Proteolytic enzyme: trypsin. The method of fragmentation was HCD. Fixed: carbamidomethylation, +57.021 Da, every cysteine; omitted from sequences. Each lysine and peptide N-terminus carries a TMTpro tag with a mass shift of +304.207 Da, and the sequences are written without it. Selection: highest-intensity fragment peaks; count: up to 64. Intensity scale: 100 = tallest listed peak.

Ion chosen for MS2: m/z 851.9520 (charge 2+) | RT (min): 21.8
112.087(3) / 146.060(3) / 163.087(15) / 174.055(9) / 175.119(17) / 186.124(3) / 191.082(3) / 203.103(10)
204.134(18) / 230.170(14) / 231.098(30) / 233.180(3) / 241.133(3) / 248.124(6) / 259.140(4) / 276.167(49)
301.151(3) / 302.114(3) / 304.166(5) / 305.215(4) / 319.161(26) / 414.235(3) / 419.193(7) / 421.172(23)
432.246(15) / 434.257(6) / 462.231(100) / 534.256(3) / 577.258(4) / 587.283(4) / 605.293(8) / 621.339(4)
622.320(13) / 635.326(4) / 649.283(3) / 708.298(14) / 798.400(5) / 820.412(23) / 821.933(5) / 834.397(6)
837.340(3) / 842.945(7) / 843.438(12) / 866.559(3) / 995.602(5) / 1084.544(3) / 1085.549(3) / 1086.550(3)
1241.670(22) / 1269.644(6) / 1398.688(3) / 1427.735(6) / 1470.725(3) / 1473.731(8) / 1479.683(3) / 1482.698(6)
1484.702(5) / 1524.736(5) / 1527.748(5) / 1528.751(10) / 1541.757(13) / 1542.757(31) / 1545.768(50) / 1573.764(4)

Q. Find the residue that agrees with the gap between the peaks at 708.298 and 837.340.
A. The peaks are 129.042 apart, matching glutamate (E) with residue mass 129.043.

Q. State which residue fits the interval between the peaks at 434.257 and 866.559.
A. The two peaks differ by 432.302; this matches lysine (K) with a TMTpro tag, residue mass 432.302.

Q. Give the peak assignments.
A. 175.119 (y1+) | 276.167 (y2+) | 462.231 (y4+) | 577.258 (y5+) | 708.298 (y6+) | 837.340 (y7+) | 1269.644 (y8+) | 635.326 (y8++) | 434.257 (b1+) | 866.559 (b2+) | 995.602 (b3+) | 1241.670 (b5+) | 621.339 (b5++) | 1427.735 (b7+) | 259.140 (y2-NH3+) | 842.945 (precursor-H2O++) | 843.438 (precursor-NH3++) | 112.087 (imm(R-NH3)) | 305.215 (cleaved tag)

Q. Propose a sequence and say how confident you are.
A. EKEMN(deam)GETR
Conf.: 99%

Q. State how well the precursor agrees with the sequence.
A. theoretical_mz=851.9499; error=+2.4 ppm.